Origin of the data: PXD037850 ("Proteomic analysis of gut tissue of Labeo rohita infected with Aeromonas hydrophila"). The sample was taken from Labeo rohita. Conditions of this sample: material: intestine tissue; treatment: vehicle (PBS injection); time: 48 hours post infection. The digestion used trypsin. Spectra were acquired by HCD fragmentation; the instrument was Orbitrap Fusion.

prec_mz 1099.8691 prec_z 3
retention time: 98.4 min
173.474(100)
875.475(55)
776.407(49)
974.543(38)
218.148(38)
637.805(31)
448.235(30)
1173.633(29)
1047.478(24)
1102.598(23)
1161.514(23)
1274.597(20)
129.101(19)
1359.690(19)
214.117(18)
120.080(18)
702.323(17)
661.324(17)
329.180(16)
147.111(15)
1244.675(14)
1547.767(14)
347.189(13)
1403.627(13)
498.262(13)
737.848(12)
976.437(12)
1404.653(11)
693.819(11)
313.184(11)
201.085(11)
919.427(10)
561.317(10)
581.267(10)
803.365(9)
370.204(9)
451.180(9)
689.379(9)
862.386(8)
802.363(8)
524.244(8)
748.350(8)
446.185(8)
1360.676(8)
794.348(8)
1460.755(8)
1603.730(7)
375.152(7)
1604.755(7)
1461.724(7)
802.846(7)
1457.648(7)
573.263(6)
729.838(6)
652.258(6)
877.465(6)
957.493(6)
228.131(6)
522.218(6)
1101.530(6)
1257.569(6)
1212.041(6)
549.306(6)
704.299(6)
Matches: {"(cam)-VGVGQYSNNANLEAEFSTDAAQVVSQITEAK": "weak"}
Precursor neutral mass: 3296.585 Da
Peak labels:
120.080 → imm F
129.101 → a1
147.111 → y1
201.085 → int. EA
214.117 → b2
218.148 → y2
228.131 → int. NL
313.184 → b3
329.180 → y3-H2O
347.189 → y3
370.204 → b4
448.235 → y4
451.180 → int. FSTD
498.262 → b5
561.317 → y5
661.324 → b6
689.379 → y6
748.350 → b7
776.407 → y7
875.475 → y8
974.543 → y9
976.437 → b9
1047.478 → b10
1102.598 → y10
1161.514 → b11
1173.633 → y11
1244.675 → y12
1257.569 → b12-NH3
1274.597 → b12
1359.690 → y13
1403.627 → b13
1457.648 → b14-NH3
1460.755 → y14
1547.767 → y15
1603.730 → b15